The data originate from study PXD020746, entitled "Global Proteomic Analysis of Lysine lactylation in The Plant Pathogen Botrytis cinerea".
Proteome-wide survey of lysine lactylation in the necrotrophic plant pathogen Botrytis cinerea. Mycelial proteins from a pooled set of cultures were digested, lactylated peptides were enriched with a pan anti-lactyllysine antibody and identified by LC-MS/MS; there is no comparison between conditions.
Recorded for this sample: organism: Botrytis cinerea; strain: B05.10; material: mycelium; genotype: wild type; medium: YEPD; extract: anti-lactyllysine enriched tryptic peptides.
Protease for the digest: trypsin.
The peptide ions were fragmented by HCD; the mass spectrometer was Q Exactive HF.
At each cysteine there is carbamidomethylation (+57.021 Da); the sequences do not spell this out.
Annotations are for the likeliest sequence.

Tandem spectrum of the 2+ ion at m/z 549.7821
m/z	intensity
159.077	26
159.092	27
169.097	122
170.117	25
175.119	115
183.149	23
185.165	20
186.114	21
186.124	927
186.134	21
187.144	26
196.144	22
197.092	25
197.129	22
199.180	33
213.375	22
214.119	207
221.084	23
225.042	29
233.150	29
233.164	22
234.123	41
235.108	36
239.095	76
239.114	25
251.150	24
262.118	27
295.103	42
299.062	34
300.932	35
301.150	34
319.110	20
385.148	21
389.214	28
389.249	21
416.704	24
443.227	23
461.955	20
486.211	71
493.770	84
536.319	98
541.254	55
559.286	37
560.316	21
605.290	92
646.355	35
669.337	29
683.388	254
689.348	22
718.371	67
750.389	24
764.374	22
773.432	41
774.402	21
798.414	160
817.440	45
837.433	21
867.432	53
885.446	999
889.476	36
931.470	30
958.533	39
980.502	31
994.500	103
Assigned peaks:
175.119: y1
186.124: a2
197.092: b2-NH3
214.119: b2
301.150: b3
389.249: y2
443.227: y6++
536.319: y3
683.388: y4
798.414: y5
867.432: y6-H2O
885.446: y6
Call: NVSDFFK[hydroxyisobutyryl]R
Est. probability: 90%
PTMs: hydroxyisobutyrylation on K7 | Elemental formula: C50H75N13O15 | Theoretical neutral mass: 1097.5506 Da | Precursor error: -0.8 ppm | Backbone bonds with an ion: 6 of 7 | Measured neutral mass: 1097.550 Da | Order not fixed by the main ion series: N1-V2